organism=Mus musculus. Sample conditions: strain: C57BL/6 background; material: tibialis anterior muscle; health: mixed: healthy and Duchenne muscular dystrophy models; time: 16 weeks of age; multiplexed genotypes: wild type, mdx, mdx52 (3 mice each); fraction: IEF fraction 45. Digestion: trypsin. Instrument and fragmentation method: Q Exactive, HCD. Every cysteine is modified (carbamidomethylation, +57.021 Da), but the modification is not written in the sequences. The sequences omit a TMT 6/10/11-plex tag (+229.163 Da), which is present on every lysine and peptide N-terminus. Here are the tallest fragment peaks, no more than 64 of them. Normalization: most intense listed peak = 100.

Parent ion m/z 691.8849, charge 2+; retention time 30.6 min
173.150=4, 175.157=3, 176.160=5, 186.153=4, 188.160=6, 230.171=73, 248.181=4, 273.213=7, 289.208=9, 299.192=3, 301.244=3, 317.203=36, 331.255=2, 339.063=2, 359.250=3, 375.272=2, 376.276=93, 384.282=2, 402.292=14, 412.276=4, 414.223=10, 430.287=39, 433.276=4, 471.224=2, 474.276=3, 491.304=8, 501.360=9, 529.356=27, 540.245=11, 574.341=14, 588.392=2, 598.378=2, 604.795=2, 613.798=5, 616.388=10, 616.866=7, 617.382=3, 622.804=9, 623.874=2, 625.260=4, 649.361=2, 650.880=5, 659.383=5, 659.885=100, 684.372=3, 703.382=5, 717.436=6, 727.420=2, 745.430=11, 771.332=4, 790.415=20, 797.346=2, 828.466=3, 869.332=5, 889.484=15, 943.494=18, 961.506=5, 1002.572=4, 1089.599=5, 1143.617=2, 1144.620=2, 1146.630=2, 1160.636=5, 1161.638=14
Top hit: SLVSEM[Oxidation]DK [0.99]
Formula: C53[13C]8H105N11[15N]2O20S; Theoretical neutral mass: 1381.7529 Da; Protein match: Cardiomyopathy-associated protein 5 (Cmya5, Q70KF4); Taxon: Mus musculus
Peak identities: cleaved tag (230.171) | a1 (289.208) | b1 (317.203) | y1-NH3 (359.250) | y1 (376.276) | a2 (402.292) | b2-H2O (412.276) | b2 (430.287) | y2-NH3 (474.276) | y2 (491.304) | a3 (501.360) | b3 (529.356) | y3-CH4SO (574.341) | a4 (588.392) | b4-H2O (598.378) | b4 (616.388) | prec-CH4SO(2+) (659.885) | y4-CH4SO (703.382) | a5 (717.436) | b5-H2O (727.420) | b5 (745.430) | y5-CH4SO (790.415) | b6-CH4SO (828.466) | y6-CH4SO (889.484) | b7-CH4SO (943.494) | y7-CH4SO (1002.572)